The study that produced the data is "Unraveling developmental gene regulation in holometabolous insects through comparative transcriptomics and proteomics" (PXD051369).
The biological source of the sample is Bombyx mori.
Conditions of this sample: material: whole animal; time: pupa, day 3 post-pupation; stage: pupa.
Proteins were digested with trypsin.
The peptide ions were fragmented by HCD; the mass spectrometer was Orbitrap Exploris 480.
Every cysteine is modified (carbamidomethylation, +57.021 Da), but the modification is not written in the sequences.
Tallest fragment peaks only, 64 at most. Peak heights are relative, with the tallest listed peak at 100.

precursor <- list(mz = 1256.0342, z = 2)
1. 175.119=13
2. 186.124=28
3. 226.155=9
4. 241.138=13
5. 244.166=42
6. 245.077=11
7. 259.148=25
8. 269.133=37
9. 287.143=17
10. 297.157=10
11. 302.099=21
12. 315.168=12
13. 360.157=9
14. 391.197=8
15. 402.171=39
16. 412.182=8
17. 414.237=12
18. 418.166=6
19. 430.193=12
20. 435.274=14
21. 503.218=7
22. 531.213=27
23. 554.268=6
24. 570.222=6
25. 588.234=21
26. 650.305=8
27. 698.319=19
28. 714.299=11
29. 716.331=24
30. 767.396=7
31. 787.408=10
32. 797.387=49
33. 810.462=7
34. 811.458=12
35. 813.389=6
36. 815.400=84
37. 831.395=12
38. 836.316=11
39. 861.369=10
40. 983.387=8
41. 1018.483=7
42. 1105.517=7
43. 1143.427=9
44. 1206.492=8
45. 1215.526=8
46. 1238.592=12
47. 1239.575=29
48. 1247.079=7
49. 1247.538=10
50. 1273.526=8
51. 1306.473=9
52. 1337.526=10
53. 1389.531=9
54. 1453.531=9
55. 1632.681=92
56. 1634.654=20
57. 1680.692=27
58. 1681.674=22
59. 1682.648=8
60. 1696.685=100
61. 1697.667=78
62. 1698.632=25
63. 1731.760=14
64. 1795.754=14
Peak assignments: y13 at 1696.685 | b14-H2O at 1632.681 | b7 at 815.400 | b7-H2O at 797.387 | y2 at 244.166 | b3 at 402.171 | b2-H2O at 269.133 | internal GK at 186.124 | b4 at 531.213 | a2 at 259.148 | b6 at 716.331 | internal DEG at 302.099 | b5 at 588.234 | b6-H2O at 698.319 | b2 at 287.143 | y14 at 1795.754 | internal EGK at 315.168 | internal DEGK at 430.193 | internal EGKV at 414.237 | y5 at 714.299 | internal DE at 245.077 | a7 at 787.408 | y10 at 1337.526 | y6 at 861.369 | internal EGK-H2O at 297.157 | prec-NH3^2 at 1247.538 | internal PFD at 360.157 | y2-H2O at 226.155 | y10-CH4SO at 1273.526 | y3 at 391.197 | y9 at 1206.492 | a4 at 503.218 | b5-H2O at 570.222 | y4 at 554.268
Call: (+42.01)-MLDEGKVPFDMSEEFCYM(+15.99)PK
Reliability: 0.90
Alternative assignments: none
PTMs: acetylation on the N-terminus and oxidation on M18 | Formula: C110H163N23O36S4 | Monoisotopic mass: 2510.0514 Da | Mass error: +1.0 ppm | Precursor neutral mass: 2510.054 Da | Residues whose order the peaks leave open: M1-L2, P8-D10, S12-E14, P19-K20